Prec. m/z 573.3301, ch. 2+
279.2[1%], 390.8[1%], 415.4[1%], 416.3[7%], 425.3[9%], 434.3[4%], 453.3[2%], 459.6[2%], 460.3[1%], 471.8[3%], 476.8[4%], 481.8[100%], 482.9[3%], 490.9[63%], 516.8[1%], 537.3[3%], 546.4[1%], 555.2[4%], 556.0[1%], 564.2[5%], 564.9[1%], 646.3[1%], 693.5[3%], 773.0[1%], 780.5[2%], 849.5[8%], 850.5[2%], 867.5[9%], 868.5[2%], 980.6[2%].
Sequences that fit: {"[TMTpro]-QLFSSLF": "high"}
Elemental formula: C49[13C]7H85N9[15N]2O14 | Calculated mass: 1144.6453 Da | Error: +0.3 ppm | Protein: DNA-dependent protein kinase catalytic subunit (PRKDC, P78527) | Residues: 2807-2813 | Observed mass: 1144.646 Da | Stretches of unproven order: Q1-L2
Peak annotations: 279.2 (y_2), 546.4 (b_2), 693.5 (b_3), 780.5 (b_4), 867.5 (b_5), 980.6 (b_6), 849.5 (b_5-18), 564.2 (precursor-18^2), 868.5 (b_5 iso1)

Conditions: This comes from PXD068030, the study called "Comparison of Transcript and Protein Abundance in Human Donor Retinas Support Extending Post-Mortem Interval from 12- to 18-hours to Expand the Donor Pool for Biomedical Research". The sample material stems from Homo sapiens. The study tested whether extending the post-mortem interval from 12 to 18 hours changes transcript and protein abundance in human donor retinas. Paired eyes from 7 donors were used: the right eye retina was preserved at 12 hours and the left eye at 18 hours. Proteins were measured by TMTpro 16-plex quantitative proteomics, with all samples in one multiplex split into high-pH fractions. Protein cleavage by trypsin. Which instrument and fragmentation? Orbitrap Eclipse and CID. Fragment tolerance: 0.5 m/z.